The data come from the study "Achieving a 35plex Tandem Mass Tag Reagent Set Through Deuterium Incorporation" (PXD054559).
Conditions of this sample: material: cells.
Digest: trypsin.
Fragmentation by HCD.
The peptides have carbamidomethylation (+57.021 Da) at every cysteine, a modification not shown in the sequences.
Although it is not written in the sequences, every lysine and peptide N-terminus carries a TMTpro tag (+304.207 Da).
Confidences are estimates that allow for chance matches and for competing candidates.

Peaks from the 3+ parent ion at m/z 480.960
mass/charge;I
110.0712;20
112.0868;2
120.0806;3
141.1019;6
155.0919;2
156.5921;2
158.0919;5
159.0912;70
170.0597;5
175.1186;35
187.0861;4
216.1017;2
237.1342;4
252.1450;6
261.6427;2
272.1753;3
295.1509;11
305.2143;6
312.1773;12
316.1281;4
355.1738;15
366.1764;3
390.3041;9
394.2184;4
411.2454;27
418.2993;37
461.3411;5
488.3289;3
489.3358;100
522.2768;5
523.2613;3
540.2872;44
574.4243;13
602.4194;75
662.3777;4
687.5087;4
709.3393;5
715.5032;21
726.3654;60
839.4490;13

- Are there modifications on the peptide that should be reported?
  No, none.

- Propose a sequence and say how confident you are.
  LALLWEVHR (prob. 99%)

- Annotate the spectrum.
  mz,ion
110.0712,Imm-H
112.0868,Imm-R-NH3
156.5921,y2++
158.0919,y1-NH3+
159.0912,Imm-W
175.1186,y1+
237.1342,VH internal
261.6427,y4-H2O++
295.1509,y2-NH3+
305.2143,tag ion
312.1773,y2+
316.1281,WE internal
355.1738,y5-NH3++
366.1764,EVH internal
390.3041,a1+
394.2184,y3-NH3+
411.2454,y3+
418.2993,b1+
461.3411,a2+
489.3358,b2+
522.2768,y4-H2O+
523.2613,y4-NH3+
540.2872,y4+
574.4243,a3+
602.4194,b3+
687.5087,a4+
709.3393,y5-NH3+
715.5032,b4+
726.3654,y5+
839.4490,y6+

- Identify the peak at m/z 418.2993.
  For m/z 418.2993, the assignment is b1+: the first residue (L), charge 1+.